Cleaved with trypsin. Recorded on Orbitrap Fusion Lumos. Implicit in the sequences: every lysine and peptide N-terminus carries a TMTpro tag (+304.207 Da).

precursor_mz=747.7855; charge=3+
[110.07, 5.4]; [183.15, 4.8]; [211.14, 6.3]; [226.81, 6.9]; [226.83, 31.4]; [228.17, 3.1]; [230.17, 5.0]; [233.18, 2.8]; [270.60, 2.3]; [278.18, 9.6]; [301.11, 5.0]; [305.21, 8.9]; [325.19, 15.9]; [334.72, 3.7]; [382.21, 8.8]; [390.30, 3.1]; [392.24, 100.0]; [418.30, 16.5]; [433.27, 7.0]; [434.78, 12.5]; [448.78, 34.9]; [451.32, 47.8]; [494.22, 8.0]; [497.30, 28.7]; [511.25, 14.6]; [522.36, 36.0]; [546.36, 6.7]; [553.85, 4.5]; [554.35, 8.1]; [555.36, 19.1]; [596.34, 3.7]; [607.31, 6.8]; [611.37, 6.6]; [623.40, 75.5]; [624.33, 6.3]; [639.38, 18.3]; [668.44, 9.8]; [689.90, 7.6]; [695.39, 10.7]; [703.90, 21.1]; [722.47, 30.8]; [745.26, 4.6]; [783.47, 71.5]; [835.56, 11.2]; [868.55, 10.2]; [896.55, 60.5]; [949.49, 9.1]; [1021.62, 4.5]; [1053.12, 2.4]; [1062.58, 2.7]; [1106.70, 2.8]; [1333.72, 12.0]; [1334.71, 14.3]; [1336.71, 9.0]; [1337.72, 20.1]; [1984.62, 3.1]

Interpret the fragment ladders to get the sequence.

At charge 3+, a precursor m/z of 747.7855 gives a neutral mass of 2240.335 Da.

We read the y series from the C-terminus, starting from water plus a proton (19.018):
y1 451.32: +432.30 = K(+304.21)
y2 522.36: +71.04 = A
y3 623.40: +101.04 = T
y4 722.47: +99.07 = V
y5 835.56: +113.09 = L/I
y 1021.62: +186.06 = a gap that may be W, or A + D, or E + G (this step gives no order)
Last y ion to whole peptide (MH+): 1219.72 = a gap (residues unknown)

For the b series, read from the N-terminus and start from a proton (1.007):
b1 418.30: +417.29 = L/I with the terminal +304.21
b2 555.36: +137.06 = H
b3 668.44: +113.08 = L/I
b4 783.47: +115.03 = D
b5 896.55: +113.08 = L/I

b 896.55 plus y 1021.62 differs from the neutral mass plus two protons by 324.18 = a gap (residues unknown)

What the steps support is LHLDL(324.18 Da)(186.06 Da)LVTAK; they leave the rest open. Any L could be I.

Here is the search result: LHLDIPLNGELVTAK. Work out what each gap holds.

Gap 324.18 -> PLN (324.180)
Gap 186.06 -> GE (186.064)
Calculated mass 2240.339 Da; observed 2240.335 Da.

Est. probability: 99%
Fragment annotation: 392.24 = b4++, 623.40 = y3, 783.47 = b4, 896.55 = b5, 451.32 = y1, 522.36 = y2, 448.78 = b5++, 722.47 = y4, 497.30 = b6++, 703.90 = b10++, 555.36 = b2, 639.38 = b9++, 418.30 = b1, 325.19 = int(PLN), 511.25 = int(PLNGE), 835.56 = y5, 695.39 = b10-NH3++, 868.55 = a5, 668.44 = b3, 278.18 = b2++, 305.21 = tag ion, 382.21 = int(PLNG), 211.14 = int(IP), 624.33 = int(PLNGEL), 110.07 = immonium H, 301.11 = int(NGE), 183.15 = int(IP-CO), 553.85 = b7++, 1021.62 = y7, 334.72 = b3++, 390.30 = a1